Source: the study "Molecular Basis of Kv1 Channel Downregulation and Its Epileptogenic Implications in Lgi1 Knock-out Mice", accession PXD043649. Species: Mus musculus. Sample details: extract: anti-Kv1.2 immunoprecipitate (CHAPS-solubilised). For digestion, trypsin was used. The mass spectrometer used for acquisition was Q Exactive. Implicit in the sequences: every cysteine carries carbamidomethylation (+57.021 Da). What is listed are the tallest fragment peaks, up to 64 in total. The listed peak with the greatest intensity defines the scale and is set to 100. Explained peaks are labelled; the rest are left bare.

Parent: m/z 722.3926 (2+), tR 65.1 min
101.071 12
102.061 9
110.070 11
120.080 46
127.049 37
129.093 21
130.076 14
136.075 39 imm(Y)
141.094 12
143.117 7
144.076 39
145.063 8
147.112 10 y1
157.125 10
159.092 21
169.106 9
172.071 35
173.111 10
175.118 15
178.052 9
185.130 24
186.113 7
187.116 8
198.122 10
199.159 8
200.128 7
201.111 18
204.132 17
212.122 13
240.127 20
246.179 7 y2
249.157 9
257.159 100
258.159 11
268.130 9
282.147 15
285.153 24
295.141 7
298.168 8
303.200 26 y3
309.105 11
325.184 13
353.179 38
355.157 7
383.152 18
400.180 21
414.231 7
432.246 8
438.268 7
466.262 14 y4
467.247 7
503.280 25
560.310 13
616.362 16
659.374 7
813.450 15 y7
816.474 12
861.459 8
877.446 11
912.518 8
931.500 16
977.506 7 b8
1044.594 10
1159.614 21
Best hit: TERN(deam)KAIYYGVK via the M+1 peak [0.40]; alternatively TERNKAIYYGVK via the M+2 peak [0.20]; alternatively other [0.40]
Measured neutral mass: 1442.771 Da (M+1 peak)